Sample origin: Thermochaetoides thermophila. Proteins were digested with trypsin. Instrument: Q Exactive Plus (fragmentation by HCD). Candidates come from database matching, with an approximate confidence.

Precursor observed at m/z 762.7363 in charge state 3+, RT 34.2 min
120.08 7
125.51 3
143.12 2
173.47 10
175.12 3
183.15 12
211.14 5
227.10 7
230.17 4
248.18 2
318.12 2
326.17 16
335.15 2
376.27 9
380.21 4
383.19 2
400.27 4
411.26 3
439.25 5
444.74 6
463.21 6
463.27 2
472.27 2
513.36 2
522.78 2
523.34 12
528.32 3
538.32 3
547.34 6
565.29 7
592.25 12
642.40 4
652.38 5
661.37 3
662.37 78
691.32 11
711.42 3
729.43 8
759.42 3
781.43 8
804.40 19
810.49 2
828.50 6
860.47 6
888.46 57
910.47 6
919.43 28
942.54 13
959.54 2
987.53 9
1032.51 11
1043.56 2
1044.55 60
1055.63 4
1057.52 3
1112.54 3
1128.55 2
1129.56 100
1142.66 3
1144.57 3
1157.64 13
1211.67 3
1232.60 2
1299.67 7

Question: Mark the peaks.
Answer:
175.12  y1 +R
335.15  y2 +C[+57.0215]
463.21  y3 +Q
592.25  y4 +E
691.32  y5 +V
804.40  y6 +L
919.43  y7 +D
1032.51  y8 +L
1129.56  y9 +P
565.29  y9 2+
1299.67  y11 +GI
400.27  b2 +[+229.1629]-GL
547.34  b3 +F
662.37  b4 +D
759.42  b5 +P
888.46  b6 +E
987.53  b7 +V
1044.55  b8 +G
1157.64  b9 +I
318.12  y2-NH3
1112.54  y9-NH3
860.47  a6
959.54  a7
183.15  int IP-CO
211.14  int IP
227.10  int PE
326.17  int PEV
383.19  int PEVG
439.25  int IPLD
538.32  int PLDLV
120.08  imm. F
230.17  intact tag

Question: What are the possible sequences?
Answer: [+229.1629]-GLFDPEVGIPLDLVEQC[+57.0215]R, 0.99